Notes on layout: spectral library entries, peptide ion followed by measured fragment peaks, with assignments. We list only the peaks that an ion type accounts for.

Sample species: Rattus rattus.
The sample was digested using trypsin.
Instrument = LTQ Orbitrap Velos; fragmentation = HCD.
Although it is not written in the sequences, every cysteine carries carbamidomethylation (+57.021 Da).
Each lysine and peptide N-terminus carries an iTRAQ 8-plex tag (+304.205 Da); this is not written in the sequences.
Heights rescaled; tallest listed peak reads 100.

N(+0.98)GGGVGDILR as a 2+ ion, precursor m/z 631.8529
112.087 6 imm R-NH3
129.102 6 GV-CO internal
157.098 7 GV internal
158.092 18 y1-NH3
175.119 100 y1
199.180 11 IL-CO internal
227.175 7 IL internal
271.141 6 GGGV internal
271.177 25 y2-NH3
272.124 7 VGD internal
286.140 11 GDI internal
288.203 12 y2
305.210 5 whole tag
329.146 6 GVGD internal
384.260 7 y3-NH3
401.287 80 y3
420.237 54 b1
499.290 4 y4-NH3
573.339 8 y5
591.302 15 b4
786.447 4 y8
826.446 6 y9-NH3
843.468 82 y9
862.418 18 b7
How sure: very strong, 99%

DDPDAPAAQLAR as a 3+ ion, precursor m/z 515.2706
141.102 17 AP-CO internal
158.092 3 y1-NH3
169.097 13 AP internal
175.119 15 y1
185.093 3 DP-CO internal
200.103 4 AQ internal
213.087 19 DP internal
229.131 3 y2-NH3
240.135 6 APA internal
244.154 2 y4^2
246.156 4 y2
271.140 2 AAQ internal
284.124 4 PDA internal
305.210 3 whole tag
313.187 2 AQL internal
328.114 2 DPD internal
342.214 3 y3-NH3
359.240 8 y3
363.717 19 y7^2
368.194 7 PAAQ internal
384.226 2 AAQL internal
420.236 29 b1
470.271 3 y4-NH3
487.299 11 y4
517.253 6 b2-H2O
535.263 100 b2
558.336 37 y5
629.373 49 y6
709.395 5 y7-NH3
726.425 62 y7
747.343 48 b4
790.394 3 a5
797.462 7 y8
818.380 16 b5
912.492 2 y9
How sure: very strong, 99%

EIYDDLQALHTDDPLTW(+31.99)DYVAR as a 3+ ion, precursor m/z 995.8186
101.071 10 imm Q
110.071 100 imm H
136.076 17 imm Y
175.119 25 y1
223.156 6 LH-CO internal
229.132 5 y2-NH3
239.114 14 HT internal
242.150 7 LQ internal
246.156 7 y2
251.151 14 LH internal
313.187 5 LQA internal
322.187 5 ALH internal
345.224 5 y3
354.142 6 HTD internal
394.124 17 YDD internal
406.258 7 a1
434.252 85 b1
469.168 26 HTDD internal
507.208 9 IYDD internal
508.288 66 y4
519.341 7 a2
547.336 49 b2
623.315 7 y5
645.288 6 PLTW(+31.99)D internal
710.399 21 b3
801.863 14 y13-H2O^2
810.868 10 y13^2
811.367 11 y13^2 isotope
824.356 20 y6-NH3
841.386 7 y6
859.928 5 b12^2
908.438 9 b13-H2O^2
917.444 12 b13^2
940.454 100 b5
942.443 21 y7
990.150 5 prec-NH3^3
1053.538 28 b6
1055.528 9 y8
1152.568 99 y9
1181.596 19 b7
1252.635 18 b8
1267.597 8 y10
1365.731 4 b9
How sure: strong, 90%